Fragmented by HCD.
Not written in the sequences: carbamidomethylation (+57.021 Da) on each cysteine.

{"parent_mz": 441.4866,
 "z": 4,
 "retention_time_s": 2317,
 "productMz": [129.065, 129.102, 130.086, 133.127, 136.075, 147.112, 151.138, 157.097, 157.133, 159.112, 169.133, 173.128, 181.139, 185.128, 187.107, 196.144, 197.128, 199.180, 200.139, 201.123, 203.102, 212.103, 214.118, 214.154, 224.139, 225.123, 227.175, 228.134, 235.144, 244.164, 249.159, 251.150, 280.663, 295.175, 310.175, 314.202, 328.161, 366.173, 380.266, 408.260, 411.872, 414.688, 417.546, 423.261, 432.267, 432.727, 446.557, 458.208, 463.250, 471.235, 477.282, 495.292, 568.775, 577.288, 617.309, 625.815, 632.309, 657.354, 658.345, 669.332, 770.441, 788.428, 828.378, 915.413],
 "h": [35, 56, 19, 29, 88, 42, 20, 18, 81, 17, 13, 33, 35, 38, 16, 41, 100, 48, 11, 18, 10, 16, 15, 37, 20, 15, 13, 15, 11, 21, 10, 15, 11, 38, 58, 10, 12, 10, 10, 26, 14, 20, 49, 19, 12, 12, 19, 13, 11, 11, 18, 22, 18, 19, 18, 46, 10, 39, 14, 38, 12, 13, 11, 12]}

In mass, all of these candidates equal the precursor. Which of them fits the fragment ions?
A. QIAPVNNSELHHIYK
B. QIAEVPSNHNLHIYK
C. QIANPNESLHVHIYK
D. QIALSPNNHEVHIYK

Answer: D (QIALSPNNHEVHIYK).

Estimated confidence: high
Assignments: 136.075 immonium Y, 310.175 y2, 129.102 y1-18, 417.546 y10^3, 625.815 y10^2, 147.112 y1, 669.332 y11^2, 295.175 b3-18, 214.154 a2, 408.260 b4-18, 495.292 b5-18, 224.139 b2-18, 130.086 y1-17, 577.288 y9^2, 423.261 y3, 446.557 y11^3, 568.775 y9-17^2, 617.309 y10-17^2, 225.123 b2-17, 788.428 y6, 463.250 y7^2, 280.663 y4^2, 366.173 internal HEV